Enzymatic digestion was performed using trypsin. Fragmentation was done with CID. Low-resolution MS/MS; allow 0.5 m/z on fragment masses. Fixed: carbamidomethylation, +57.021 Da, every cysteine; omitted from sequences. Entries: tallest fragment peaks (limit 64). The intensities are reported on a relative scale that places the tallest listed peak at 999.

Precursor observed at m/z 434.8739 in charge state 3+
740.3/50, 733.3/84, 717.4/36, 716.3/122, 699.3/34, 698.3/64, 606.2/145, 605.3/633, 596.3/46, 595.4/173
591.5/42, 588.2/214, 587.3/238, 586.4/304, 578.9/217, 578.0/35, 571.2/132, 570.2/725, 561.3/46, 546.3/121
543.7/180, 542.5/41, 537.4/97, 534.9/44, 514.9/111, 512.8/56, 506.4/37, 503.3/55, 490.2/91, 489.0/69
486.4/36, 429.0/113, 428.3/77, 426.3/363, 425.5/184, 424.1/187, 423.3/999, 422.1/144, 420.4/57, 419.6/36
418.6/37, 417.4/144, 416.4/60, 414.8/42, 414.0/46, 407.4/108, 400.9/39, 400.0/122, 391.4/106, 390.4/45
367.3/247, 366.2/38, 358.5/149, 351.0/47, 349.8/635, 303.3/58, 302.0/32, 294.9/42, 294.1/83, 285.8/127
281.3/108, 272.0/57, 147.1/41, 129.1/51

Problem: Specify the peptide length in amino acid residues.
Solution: Peptide length = 11 residues.

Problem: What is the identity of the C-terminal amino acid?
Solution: Lysine, written K.

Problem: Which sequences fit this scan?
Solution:
1. HEVGFQDNTQK, probability 99%

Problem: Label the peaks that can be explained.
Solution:
  147.1 y1
  490.2 y4
  605.3 y5
  303.3 y5²⁺
  733.3 y6
  367.3 y6²⁺
  366.2 b3
  423.3 b4
  570.2 b5
  285.8 b5²⁺
  698.3 b6
  349.8 b6²⁺
  407.4 b7²⁺
  514.9 b9²⁺
  578.9 b10²⁺
  429.0 precursor-H2O³⁺
  424.1 b4+i
  571.2 b5+i
  606.2 y5+i
  699.3 b6+i

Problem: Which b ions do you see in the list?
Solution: b3, b4, b5, b6, b7, b9 and b10.

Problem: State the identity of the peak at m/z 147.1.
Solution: Assignment for m/z 147.1: y1, i.e. the last residue (K), charge 1+.

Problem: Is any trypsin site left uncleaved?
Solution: No site was missed.